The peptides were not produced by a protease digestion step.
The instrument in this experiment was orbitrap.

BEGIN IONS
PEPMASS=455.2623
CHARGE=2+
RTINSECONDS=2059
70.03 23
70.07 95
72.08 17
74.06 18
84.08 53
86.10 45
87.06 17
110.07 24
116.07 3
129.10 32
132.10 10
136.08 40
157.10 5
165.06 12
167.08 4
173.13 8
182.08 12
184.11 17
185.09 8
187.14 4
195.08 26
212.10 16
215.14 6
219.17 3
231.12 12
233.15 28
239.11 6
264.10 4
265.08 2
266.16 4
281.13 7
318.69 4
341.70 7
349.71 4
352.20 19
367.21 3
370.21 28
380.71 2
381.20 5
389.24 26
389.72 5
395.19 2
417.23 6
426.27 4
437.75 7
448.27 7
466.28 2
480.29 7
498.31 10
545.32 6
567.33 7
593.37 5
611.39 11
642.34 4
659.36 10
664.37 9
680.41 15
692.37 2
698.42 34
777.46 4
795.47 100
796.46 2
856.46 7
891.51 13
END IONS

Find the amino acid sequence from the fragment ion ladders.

The 2+ precursor ion, m/z 455.2623, has neutral mass 908.510 Da.

The y-ion series, read from the C-terminus, with a start of 19.018 (water plus a proton):
y1 132.10: +113.08 = L/I
y2 233.15: +101.05 = T
y3 370.21: +137.06 = H
y4 498.31: +128.10 = K
y5 611.39: +113.08 = L/I
y6 698.42: +87.03 = S
y7 795.47: +97.05 = P
MH+ - last y ion: 114.05 = N

Result: NPSLKHTL, 908.508 Da (calculated). The mass differences alone cannot distinguish L from I.

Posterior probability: 0.99
Fragment matches: 70.07 [immonium P], 74.06 [immonium T], 84.08 [immonium K-NH3], 86.10 [immonium L/I], 87.06 [a1+], 110.07 [immonium H], 132.10 [y1+], 157.10 [int(PS-CO)], 167.08 [int(PS-H2O)], 184.11 [a2+], 185.09 [int(PS)], 195.08 [b2-NH3+], 212.10 [b2+], 215.14 [y2-H2O+], 233.15 [y2+], 239.11 [int(HT)], 266.16 [int(KH)], 281.13 [b3-H2O+], 349.71 [y6++], 352.20 [y3-H2O+], 367.21 [int(KHT)], 370.21 [y3+], 380.71 [b7-H2O++], 381.20 [b7-NH3++], 389.24 [y7-H2O++], 389.72 [y7-NH3++], 395.19 [b4-NH3+], 426.27 [int(PSLK)], 466.28 [int(SLKH)], 480.29 [y4-H2O+], 498.31 [y4+], 593.37 [y5-H2O+], 611.39 [y5+], 659.36 [b6-H2O+], 664.37 [int(PSLKHT)], 680.41 [y6-H2O+], 698.42 [y6+], 777.46 [y7-H2O+], 795.47 [y7+]